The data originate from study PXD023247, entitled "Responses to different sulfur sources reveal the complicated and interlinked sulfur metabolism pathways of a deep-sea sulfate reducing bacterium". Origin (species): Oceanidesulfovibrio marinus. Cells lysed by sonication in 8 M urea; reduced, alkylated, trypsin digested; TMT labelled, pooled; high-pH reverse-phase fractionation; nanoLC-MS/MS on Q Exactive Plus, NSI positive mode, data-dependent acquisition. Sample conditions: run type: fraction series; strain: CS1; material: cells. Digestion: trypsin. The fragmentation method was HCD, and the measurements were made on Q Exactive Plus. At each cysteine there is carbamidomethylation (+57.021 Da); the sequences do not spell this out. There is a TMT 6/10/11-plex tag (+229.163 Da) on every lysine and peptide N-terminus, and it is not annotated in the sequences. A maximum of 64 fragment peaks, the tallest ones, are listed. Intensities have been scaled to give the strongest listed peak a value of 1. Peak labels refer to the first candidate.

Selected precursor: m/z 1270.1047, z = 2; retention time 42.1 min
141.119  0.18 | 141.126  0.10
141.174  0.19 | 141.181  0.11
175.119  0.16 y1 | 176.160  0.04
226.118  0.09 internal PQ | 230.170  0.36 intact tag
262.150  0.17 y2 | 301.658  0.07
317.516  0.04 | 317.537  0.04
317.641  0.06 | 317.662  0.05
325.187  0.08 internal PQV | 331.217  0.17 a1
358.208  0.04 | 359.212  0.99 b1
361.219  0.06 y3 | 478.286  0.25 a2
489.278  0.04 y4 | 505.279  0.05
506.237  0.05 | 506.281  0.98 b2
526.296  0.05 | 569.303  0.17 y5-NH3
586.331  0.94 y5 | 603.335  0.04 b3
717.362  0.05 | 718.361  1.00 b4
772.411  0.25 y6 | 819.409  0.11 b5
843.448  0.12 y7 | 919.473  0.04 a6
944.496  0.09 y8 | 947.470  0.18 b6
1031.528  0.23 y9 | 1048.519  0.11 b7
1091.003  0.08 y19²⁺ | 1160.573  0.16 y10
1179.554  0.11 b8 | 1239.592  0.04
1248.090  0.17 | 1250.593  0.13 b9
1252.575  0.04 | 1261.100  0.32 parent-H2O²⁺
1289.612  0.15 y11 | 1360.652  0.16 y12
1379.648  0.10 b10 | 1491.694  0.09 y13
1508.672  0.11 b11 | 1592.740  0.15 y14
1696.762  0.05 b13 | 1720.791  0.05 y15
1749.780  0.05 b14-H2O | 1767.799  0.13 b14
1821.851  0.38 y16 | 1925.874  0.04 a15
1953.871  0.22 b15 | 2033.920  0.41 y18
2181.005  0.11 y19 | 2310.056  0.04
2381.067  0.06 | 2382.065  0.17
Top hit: EFPDTQTMAEESTAWPQVSR
Assignment confidence: 0.99
Intensity explained: 85%
Cleavages seen: 19 of 19
Protein: 1,4-alpha-glucan branching enzyme GlgB (glgB, A0A6M4X8Z9)
Position in protein: 362-381
Protein's organism: Oceanidesulfovibrio marinus
Observed mass: 2538.195 Da